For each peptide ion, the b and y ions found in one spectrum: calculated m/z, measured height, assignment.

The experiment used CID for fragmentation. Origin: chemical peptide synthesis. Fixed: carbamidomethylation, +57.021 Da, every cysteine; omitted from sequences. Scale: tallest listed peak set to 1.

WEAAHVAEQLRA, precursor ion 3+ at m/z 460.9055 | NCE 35
BEGIN PEAKS
#1 244.153[0.012] y4++
#2 246.156[0.060] y2
#3 298.135[0.048] b5++
#4 308.674[0.012] y5++
#5 316.129[0.202] b2
#6 344.193[0.024] y6++
#7 347.669[0.071] b6++
#8 359.240[0.214] y3
#9 383.188[0.060] b7++
#10 387.166[0.024] b3
#11 393.727[0.202] y7++
#12 447.709[0.048] b8++
#13 487.299[0.167] y4
#14 497.775[0.107] y9++
#15 511.738[0.024] b9++
#16 533.294[1.000] y10++
#17 568.280[0.024] b10++
#18 595.262[0.071] b5
#19 597.815[0.548] y11++
#20 616.341[0.274] y5
#21 646.331[0.036] b11++
#22 687.378[0.381] y6
#23 786.447[0.083] y7
END PEAKS

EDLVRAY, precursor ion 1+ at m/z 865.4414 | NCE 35
BEGIN PEAKS
#1 358.161[0.020] b3
#2 409.219[0.020] y3
#3 457.229[0.010] b4
#4 508.288[0.020] y4
#5 613.330[0.150] b5
#6 621.372[1.000] y5
#7 684.367[0.110] b6
#8 736.399[0.150] y6
END PEAKS

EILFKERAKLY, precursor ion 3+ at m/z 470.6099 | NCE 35
BEGIN PEAKS
#1 182.081[0.200] y1
#2 390.224[0.300] y6++
#3 454.272[0.200] y7++
#4 458.766[0.400] b7++
#5 527.806[0.400] y8++
#6 584.348[1.000] y9++
#7 614.874[0.200] b10++
END PEAKS

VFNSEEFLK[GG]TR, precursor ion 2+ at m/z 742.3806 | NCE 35
BEGIN PEAKS
#1 247.144[0.070] b2
#2 276.167[0.340] y2
#3 361.187[0.080] b3
#4 389.732[0.020] y5++
#5 448.219[0.040] b4
#6 454.253[0.020] y6++
#7 518.305[1.000] y3
#8 518.775[0.200] y7++
#9 562.291[0.060] y8++
#10 577.262[0.120] b5
#11 619.312[0.700] y9++
#12 631.389[0.540] y4
#13 655.325[0.010] b10++
#14 692.846[0.280] y10++
#15 706.304[0.220] b6
#16 778.457[0.660] y5
#17 853.373[0.120] b7
#18 907.500[0.700] y6
#19 966.457[0.260] b8
#20 1036.542[0.290] y7
#21 1123.574[0.320] y8
#22 1208.595[0.330] b9
#23 1237.617[0.270] y9
#24 1309.642[0.080] b10
END PEAKS

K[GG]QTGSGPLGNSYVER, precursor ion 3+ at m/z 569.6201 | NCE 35
BEGIN PEAKS
#1 175.119[0.070] y1
#2 202.119[0.010] y3++
#3 283.650[0.010] y4++
#4 304.162[0.190] y2
#5 308.656[0.010] b5++
#6 327.166[0.020] y5++
#7 337.167[0.030] b6++
#8 371.204[0.220] b2
#9 384.188[0.130] y6++
#10 385.693[0.290] b7++
#11 403.230[0.680] y3
#12 412.698[0.110] y7++
#13 442.235[0.760] b8++
#14 469.241[0.030] y8++
#15 470.746[0.640] b9++
#16 472.251[0.160] b3
#17 517.767[0.450] y9++
#18 527.767[0.430] b10++
#19 529.273[0.040] b4
#20 546.278[0.160] y10++
#21 566.293[0.040] y4
#22 589.794[0.030] y11++
#23 616.305[0.150] b5
#24 618.304[0.180] y12++
#25 653.325[0.770] y5
#26 668.828[0.450] y13++
#27 673.326[0.400] b6
#28 702.349[0.140] b13++
#29 732.857[0.020] y14++
#30 767.368[0.740] y6
#31 770.379[0.010] b7
#32 824.390[1.000] y7
#33 883.463[0.240] b8
#34 937.474[0.080] y8
#35 940.485[0.130] b9
#36 1054.528[0.010] b10
END PEAKS